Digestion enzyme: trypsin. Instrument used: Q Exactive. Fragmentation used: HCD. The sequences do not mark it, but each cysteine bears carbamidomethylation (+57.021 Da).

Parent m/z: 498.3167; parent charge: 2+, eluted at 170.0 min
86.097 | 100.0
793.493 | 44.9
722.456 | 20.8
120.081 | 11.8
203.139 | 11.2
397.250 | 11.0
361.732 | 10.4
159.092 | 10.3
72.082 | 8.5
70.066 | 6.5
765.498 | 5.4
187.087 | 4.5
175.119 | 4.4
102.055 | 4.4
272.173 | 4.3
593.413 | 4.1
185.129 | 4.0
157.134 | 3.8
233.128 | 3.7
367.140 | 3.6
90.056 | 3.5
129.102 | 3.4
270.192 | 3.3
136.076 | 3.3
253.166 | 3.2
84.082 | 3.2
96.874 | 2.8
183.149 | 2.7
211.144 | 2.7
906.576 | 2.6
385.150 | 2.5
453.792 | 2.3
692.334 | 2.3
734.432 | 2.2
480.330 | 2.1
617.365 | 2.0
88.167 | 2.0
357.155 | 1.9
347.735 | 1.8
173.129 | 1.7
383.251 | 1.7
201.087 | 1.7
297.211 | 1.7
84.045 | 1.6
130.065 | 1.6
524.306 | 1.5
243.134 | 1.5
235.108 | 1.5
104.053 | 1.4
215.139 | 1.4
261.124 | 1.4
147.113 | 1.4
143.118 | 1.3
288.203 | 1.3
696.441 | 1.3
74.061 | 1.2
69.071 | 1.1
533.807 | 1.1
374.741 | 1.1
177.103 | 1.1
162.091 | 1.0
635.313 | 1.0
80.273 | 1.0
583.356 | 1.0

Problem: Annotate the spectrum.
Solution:
90.056 → y1
203.139 → y2
270.192 → b2
480.330 → b4
593.413 → b5
297.211 → b5^2
722.456 → b6
361.732 → b6^2
793.493 → b7
397.250 → b7^2
906.576 → b8
453.792 → b8^2
185.129 → y2-18
253.166 → b2-17
288.203 → b5-18^2
765.498 → a7
183.149 → int(PL-28)
201.087 → int(EA)
211.144 → int(PL)
215.139 → int(LE-28)
243.134 → int(LE)
524.306 → int(PLLEA)
70.066 → imm P
84.045 → imm E-18
86.097 → imm L/I
102.055 → imm E

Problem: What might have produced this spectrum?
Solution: LRPLLEALA
Match confidence: 0.95
Other candidates: none found

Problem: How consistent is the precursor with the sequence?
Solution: Theoretical m/z 498.3160; mass error +1.3 ppm.

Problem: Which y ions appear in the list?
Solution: y1 and y2.

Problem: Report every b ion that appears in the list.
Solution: b2, b4, b5, b6, b7 and b8.